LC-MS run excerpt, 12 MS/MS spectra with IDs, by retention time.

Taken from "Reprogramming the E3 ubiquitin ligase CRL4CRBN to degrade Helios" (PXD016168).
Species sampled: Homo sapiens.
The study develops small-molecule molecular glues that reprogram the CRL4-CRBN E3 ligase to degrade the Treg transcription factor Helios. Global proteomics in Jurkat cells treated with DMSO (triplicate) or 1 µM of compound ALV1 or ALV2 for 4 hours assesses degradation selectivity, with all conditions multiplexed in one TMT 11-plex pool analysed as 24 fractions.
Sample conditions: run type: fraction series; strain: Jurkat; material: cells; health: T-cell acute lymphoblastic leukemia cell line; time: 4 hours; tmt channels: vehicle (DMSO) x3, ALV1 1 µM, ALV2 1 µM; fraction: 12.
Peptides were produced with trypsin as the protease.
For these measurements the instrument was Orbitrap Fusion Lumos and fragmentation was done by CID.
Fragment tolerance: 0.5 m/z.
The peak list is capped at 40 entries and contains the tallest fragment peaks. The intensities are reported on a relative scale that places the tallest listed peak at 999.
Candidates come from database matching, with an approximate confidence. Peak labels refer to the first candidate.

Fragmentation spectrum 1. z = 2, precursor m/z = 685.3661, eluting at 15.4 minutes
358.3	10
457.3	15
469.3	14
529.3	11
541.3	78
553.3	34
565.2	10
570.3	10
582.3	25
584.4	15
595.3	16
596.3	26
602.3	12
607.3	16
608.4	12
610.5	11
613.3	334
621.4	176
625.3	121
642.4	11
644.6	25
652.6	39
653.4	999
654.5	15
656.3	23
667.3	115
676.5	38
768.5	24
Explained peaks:
676.5 → precursor-H2O++
Likeliest peptide: [+229.1629]-QVM[+15.9949]M[+15.9949]ENK[+229.1629]
P(correct): 0.90
Theoretical neutral mass: 1368.7147 Da
Intensity explained: 2%
Protein's organism: Homo sapiens
Order not fixed by the main ion series: Q1-K7

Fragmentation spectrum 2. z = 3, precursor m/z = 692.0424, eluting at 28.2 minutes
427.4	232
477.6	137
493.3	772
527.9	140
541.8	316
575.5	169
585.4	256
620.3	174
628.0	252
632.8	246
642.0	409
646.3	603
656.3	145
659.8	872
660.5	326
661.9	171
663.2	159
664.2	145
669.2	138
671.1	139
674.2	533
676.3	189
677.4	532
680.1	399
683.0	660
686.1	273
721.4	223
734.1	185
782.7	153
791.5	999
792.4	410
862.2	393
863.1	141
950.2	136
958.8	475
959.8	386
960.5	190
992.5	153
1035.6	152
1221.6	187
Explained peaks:
493.3 → y4
721.4 → y6
992.5 → y9
1221.6 → y11
676.3 → y12++
427.4 → b3++
541.8 → b5++
585.4 → b6++
642.0 → b7++
677.4 → b8++
734.1 → b9++
791.5 → b10++
632.8 → b7-H2O++
782.7 → b10-H2O++
686.1 → precursor-H2O+++
Likeliest peptide: [+229.1629]-K[+229.1629]HETQSLALDAC[+57.0215]SR
P(correct): 0.99
Theoretical neutral mass: 2073.1043 Da
Intensity explained: 41%
Protein's organism: Homo sapiens
Order not fixed by the main ion series: K1-H2, T4-Q5, A11-R14

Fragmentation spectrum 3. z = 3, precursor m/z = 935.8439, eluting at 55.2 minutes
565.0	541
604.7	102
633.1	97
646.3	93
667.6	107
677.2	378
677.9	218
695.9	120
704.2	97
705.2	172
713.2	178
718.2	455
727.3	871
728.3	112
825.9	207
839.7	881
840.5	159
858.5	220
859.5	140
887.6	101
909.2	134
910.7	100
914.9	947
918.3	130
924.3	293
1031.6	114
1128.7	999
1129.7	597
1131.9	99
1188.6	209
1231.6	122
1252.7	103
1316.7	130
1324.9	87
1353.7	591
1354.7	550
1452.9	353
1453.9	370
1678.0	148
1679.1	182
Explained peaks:
887.6 → y7
1031.6 → y9
1128.7 → y10
565.0 → y10++
1353.7 → y12
677.2 → y12++
604.7 → b9++
633.1 → b10++
1452.9 → b12
727.3 → b12++
1678.0 → b14
839.7 → b14++
1131.9 → b20++
1188.6 → b21++
718.2 → b12-H2O++
910.7 → a6
1129.7 → y10 isotope
1354.7 → y12 isotope
1453.9 → b12 isotope
1679.1 → b14 isotope
Likeliest peptide: [+229.1629]-QRPTLLPATGSTPQPGSSQQIQQR
P(correct): 0.90
Theoretical neutral mass: 2804.5096 Da
Intensity explained: 67%
Protein's organism: Homo sapiens
Order not fixed by the main ion series: Q1-T9, S11-T12, P13-Q14, G16-S17, S18-Q20, Q22-R24

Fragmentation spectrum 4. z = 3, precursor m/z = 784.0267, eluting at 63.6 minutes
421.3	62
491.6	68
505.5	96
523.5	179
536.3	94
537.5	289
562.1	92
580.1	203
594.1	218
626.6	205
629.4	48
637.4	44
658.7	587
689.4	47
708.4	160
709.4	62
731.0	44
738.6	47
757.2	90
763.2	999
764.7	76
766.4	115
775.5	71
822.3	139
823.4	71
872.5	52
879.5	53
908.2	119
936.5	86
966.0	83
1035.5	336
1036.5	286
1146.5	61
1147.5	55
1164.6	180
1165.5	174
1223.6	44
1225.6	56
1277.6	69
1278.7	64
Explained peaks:
421.3 → y3
536.3 → y4
708.4 → y6
1035.5 → y9
1164.6 → y10
1277.6 → y11
629.4 → b5
936.5 → b7
537.5 → b8++
594.1 → b9++
658.7 → b10++
822.3 → b13++
908.2 → b15++
1146.5 → y10-H2O
709.4 → y6 isotope
1278.7 → y11 isotope
Likeliest peptide: [+229.1629]-AAASVM[+15.9949]C[+57.0215]HIEPDDGDDFVR
P(correct): 0.99
Theoretical neutral mass: 2349.0568 Da
Intensity explained: 44%
Protein's organism: Homo sapiens
Order not fixed by the main ion series: A1-V5, M6-C7, P11-D13, G14-D15, F17-R19

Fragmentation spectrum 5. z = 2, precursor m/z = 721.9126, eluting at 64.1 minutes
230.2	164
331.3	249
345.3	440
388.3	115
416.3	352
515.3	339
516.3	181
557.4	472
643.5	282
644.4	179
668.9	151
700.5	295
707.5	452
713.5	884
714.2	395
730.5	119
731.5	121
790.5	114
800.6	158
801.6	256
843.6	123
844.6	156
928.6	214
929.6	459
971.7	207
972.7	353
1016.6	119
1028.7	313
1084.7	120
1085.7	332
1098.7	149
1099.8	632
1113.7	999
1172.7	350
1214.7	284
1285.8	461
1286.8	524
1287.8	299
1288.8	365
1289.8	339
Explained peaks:
713.5 → y6
800.6 → y7
928.6 → y8
1098.7 → y10
345.3 → b1
416.3 → b2
515.3 → b3
643.5 → b4
730.5 → b5
843.6 → b6
971.7 → b7
1084.7 → b8
388.3 → a2
Likeliest peptide: [+229.1629]-DAVQSLQLSPR
P(correct): 0.99
Theoretical neutral mass: 1441.8092 Da
Intensity explained: 28%
Protein's organism: Homo sapiens
Order not fixed by the main ion series: S9-R11

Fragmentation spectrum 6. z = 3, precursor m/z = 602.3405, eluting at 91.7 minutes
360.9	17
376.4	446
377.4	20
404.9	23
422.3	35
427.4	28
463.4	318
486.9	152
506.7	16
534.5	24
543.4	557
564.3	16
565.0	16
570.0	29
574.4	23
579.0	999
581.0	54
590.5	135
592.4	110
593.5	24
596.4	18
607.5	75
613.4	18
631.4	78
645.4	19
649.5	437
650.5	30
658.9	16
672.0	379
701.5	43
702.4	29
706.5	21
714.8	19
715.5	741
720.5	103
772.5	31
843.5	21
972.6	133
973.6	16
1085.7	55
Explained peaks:
376.4 → y1
463.4 → y2
592.4 → y3
649.5 → y4
720.5 → y5
772.5 → b5
843.5 → b6
422.3 → b6++
972.6 → b7
486.9 → b7++
1085.7 → b8
543.4 → b8++
579.0 → b9++
607.5 → b10++
672.0 → b11++
715.5 → b12++
574.4 → y3-H2O
631.4 → y4-H2O
534.5 → b8-H2O++
570.0 → b9-H2O++
706.5 → b12-H2O++
377.4 → y1 isotope
593.5 → y3 isotope
650.5 → y4 isotope
973.6 → b7 isotope
Likeliest peptide: [+229.1629]-QATLEAEIAGESK[+229.1629]
P(correct): 0.99
Theoretical neutral mass: 1803.9984 Da
Intensity explained: 91%
Protein's organism: Homo sapiens
Order not fixed by the main ion series: Q1-E5

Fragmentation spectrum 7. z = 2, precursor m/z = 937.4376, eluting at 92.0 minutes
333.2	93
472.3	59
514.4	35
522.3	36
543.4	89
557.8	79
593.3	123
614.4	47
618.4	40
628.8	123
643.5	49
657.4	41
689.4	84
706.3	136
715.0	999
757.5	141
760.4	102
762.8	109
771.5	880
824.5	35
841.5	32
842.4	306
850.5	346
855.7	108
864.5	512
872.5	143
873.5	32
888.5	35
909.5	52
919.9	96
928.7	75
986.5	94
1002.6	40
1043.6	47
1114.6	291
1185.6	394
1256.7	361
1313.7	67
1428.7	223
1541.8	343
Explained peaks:
333.2 → y2
618.4 → y5
689.4 → y6
760.4 → y7
888.5 → y9
1002.6 → y10
514.4 → b2
643.5 → b3
757.5 → b4
872.5 → b5
986.5 → b6
1043.6 → b7
522.3 → b7++
1114.6 → b8
557.8 → b8++
1185.6 → b9
593.3 → b9++
1256.7 → b10
628.8 → b10++
1313.7 → b11
657.4 → b11++
1428.7 → b12
715.0 → b12++
1541.8 → b13
771.5 → b13++
864.5 → b14++
543.4 → y4-H2O
928.7 → precursor-H2O++
873.5 → b5 isotope
Likeliest peptide: [+229.1629]-FHENDNGAAAGDLWQ
P(correct): 0.99
Theoretical neutral mass: 1872.8594 Da
Intensity explained: 81%
Protein's organism: Homo sapiens
Order not fixed by the main ion series: F1-H2

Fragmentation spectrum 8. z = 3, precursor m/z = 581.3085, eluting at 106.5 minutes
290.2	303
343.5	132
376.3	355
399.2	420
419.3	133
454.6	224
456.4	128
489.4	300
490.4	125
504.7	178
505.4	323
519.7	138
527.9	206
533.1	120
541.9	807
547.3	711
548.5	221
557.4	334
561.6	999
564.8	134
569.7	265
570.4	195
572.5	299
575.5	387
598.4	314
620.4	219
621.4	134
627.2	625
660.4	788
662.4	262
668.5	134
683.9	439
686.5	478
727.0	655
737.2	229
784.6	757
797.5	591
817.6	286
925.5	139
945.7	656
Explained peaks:
290.2 → y2
419.3 → y3
547.3 → y4
660.4 → y5
797.5 → y6
399.2 → y6++
925.5 → y7
343.5 → b1
456.4 → b2
686.5 → b4
817.6 → b5
945.7 → b6
541.9 → b7++
598.4 → b8++
662.4 → b9++
727.0 → b10++
784.6 → b11++
570.4 → y9-H2O++
668.5 → b4-H2O
533.1 → b7-H2O++
575.5 → precursor-H2O+++
548.5 → y4 isotope
Likeliest peptide: [+229.1629]-LLETMQHLQEDR
P(correct): 0.99
Theoretical neutral mass: 1740.9032 Da
Intensity explained: 61%
Protein's organism: Homo sapiens
Order not fixed by the main ion series: E3-T4

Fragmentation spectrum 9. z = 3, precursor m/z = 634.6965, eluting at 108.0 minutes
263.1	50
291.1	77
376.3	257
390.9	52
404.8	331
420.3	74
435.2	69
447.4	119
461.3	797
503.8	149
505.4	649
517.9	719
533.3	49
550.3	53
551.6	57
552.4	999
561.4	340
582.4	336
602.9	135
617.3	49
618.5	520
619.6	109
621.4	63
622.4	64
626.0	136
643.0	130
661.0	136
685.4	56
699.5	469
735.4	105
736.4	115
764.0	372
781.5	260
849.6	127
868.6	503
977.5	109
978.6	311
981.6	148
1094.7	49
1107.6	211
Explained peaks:
376.3 → y1
505.4 → y2
618.5 → y3
781.5 → y4
868.6 → y5
981.6 → y6
1094.7 → y7
661.0 → y9++
582.4 → b3
404.8 → b5++
461.3 → b6++
517.9 → b7++
561.4 → b8++
643.0 → b9++
699.5 → b10++
764.0 → b11++
552.4 → b8-H2O++
619.6 → y3 isotope
Likeliest peptide: [+229.1629]-QSHPEIISYLEK[+229.1629]
P(correct): 0.99
Theoretical neutral mass: 1901.0664 Da
Intensity explained: 76%
Protein's organism: Homo sapiens
Order not fixed by the main ion series: Q1-H3, P4-E5

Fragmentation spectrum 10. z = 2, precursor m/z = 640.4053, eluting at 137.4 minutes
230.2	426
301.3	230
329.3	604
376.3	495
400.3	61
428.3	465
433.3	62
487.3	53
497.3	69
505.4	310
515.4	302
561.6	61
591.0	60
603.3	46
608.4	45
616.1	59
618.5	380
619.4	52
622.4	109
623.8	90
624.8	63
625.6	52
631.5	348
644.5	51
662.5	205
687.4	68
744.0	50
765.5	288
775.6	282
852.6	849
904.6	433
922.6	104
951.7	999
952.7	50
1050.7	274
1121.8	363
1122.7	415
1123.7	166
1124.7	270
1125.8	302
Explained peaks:
376.3 → y1
505.4 → y2
618.5 → y3
765.5 → y4
852.6 → y5
951.7 → y6
329.3 → b1
428.3 → b2
515.4 → b3
662.5 → b4
775.6 → b5
904.6 → b6
497.3 → b3-H2O
644.5 → b4-H2O
301.3 → a1
400.3 → a2
631.5 → precursor-H2O++
619.4 → y3 isotope
952.7 → y6 isotope
Likeliest peptide: [+229.1629]-VVSFLEK[+229.1629]
P(correct): 0.99
Theoretical neutral mass: 1278.7953 Da
Intensity explained: 67%
Protein's organism: Homo sapiens
Order not fixed by the main ion series: none

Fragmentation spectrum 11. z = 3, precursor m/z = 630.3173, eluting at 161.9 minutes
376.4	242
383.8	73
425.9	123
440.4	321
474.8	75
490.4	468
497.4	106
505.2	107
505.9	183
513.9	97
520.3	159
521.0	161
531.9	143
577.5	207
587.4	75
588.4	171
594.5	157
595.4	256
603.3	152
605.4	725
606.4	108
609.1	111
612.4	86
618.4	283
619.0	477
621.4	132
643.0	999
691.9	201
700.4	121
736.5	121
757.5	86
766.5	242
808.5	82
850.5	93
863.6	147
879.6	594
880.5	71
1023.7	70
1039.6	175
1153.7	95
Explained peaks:
376.4 → y1
605.4 → y3
736.5 → y4
850.5 → y5
425.9 → y5++
505.9 → y6++
766.5 → b4
383.8 → b4++
879.6 → b5
440.4 → b5++
1039.6 → b6
520.3 → b6++
1153.7 → b7
577.5 → b7++
643.0 → b8++
757.5 → b10++
587.4 → y3-H2O
588.4 → y3-NH3
490.4 → y2 or b2
700.4 → y9++ or b9++
606.4 → y3 isotope
880.5 → b5 isotope
Likeliest peptide: [+229.1629]-LM[+15.9949]EFLC[+57.0215]NMDNK[+229.1629]
P(correct): 0.99
Theoretical neutral mass: 1887.9299 Da
Intensity explained: 66%
Protein's organism: Homo sapiens
Order not fixed by the main ion series: L1-F4, D9-N10

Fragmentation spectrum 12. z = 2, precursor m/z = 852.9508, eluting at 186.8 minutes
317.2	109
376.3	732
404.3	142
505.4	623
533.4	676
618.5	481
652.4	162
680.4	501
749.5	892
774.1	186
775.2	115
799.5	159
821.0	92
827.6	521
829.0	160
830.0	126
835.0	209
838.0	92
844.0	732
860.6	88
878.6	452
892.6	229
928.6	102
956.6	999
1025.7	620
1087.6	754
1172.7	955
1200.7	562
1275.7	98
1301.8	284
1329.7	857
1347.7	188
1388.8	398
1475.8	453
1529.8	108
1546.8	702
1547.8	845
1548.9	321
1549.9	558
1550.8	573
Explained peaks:
618.5 → y3
749.5 → y4
878.6 → y5
1025.7 → y6
1172.7 → y7
1301.8 → y8
1388.8 → y9
317.2 → b1
404.3 → b2
533.4 → b3
680.4 → b4
827.6 → b5
956.6 → b6
1087.6 → b7
1200.7 → b8
1329.7 → b9
860.6 → y5-H2O
652.4 → a4
799.5 → a5
928.6 → a6
376.3 → a2 or y1
505.4 → y2 or a3
844.0 → precursor-H2O++
Likeliest peptide: [+229.1629]-SSEFFEMLEK[+229.1629]
P(correct): 0.99
Theoretical neutral mass: 1703.8846 Da
Intensity explained: 70%
Protein's organism: Homo sapiens
Order not fixed by the main ion series: none